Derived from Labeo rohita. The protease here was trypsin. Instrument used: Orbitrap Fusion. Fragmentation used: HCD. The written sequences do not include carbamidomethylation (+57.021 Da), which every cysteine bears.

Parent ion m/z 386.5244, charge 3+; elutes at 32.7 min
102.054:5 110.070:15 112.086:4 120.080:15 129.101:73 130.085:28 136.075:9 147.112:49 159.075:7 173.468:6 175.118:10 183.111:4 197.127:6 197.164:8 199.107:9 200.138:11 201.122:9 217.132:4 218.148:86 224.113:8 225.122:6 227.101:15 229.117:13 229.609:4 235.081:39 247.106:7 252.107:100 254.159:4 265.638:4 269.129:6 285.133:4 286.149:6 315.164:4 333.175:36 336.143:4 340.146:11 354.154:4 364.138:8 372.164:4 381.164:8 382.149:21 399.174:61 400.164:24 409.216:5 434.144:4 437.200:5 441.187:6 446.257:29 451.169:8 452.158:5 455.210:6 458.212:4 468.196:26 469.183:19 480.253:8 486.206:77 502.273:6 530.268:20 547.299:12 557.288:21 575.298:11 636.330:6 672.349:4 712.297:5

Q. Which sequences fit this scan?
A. NHFSPELDAK
Match probability: 0.99

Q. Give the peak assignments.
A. 102.054 E immonium, 110.070 H immonium, 120.080 F immonium, 129.101 y1-H2O, 130.085 y1-NH3, 147.112 y1, 199.107 internal-PE-CO, 200.138 y2-H2O, 201.122 y2-NH3, 218.148 y2, 224.113 a2, 227.101 internal-PE, 229.117 internal-LD, 235.081 b2-NH3, 252.107 b2, 285.133 internal-HF, 315.164 y3-H2O, 333.175 y3, 354.154 internal-HFS-H2O, 372.164 internal-HFS, 381.164 b3-H2O, 382.149 b3-NH3, 399.174 b3, 446.257 y4, 455.210 internal-PELD, 458.212 a4, 468.196 b4-H2O, 469.183 b4-NH3, 486.206 b4, 557.288 y5-H2O, 575.298 y5, 672.349 y6, 712.297 b6

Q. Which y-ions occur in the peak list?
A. y1, y2, y3, y4, y5 and y6.